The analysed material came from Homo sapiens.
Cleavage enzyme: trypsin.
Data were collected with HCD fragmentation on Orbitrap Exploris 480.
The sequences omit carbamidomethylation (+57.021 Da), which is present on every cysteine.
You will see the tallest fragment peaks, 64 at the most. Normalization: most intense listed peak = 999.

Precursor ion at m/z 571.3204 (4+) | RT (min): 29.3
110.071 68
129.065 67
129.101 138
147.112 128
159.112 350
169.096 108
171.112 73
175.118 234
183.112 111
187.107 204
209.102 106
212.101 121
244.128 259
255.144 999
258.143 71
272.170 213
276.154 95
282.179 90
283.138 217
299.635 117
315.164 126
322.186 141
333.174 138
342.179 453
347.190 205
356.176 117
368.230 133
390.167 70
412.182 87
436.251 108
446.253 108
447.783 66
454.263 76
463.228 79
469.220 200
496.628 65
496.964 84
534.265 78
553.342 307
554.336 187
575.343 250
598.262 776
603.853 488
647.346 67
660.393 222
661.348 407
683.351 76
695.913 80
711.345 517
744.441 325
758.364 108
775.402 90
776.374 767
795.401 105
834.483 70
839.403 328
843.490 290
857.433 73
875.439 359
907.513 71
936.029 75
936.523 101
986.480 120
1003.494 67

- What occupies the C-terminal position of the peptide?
  Arginine, i.e. R.

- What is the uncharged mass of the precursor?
  With 1.00728 as the proton mass, (m/z − 1.00728) × 4 = 2281.252 Da.

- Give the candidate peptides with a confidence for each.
  SVGAPGGAPTPALGPSAPQKPLRR (confidence 99%)

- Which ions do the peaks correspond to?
  y1+ 175.118
y7++ 447.783
y10++ 575.343
y11++ 603.853
y12++ 660.393
y13++ 695.913
y14++ 744.441
y14+++ 496.628
y16++ 843.490
y18++ 907.513
y19++ 936.029
b2+ 187.107
b3+ 244.128
b4+ 315.164
b10+ 795.401
y16-H2O++ 834.483
b2-H2O+ 169.096
a2+ 159.112
int(PGG) 212.101
int(PAL) 282.179
int(GAPG) 283.138
int(PALGP) 436.251
y14+++ isotope 496.964
y19++ isotope 936.523
Probable co-eluting peptide: AHLM[Oxidation]EIQVNGGTVAEK, 3+, precursor 571.62. Ions: y1+ 147.112, b2+ 209.102, y2+ 276.154, b3+ 322.186, y3+ 347.190, b4+ 469.220, b5+ 598.262, y7+ 661.348, b6+ 711.345, b7+ 839.403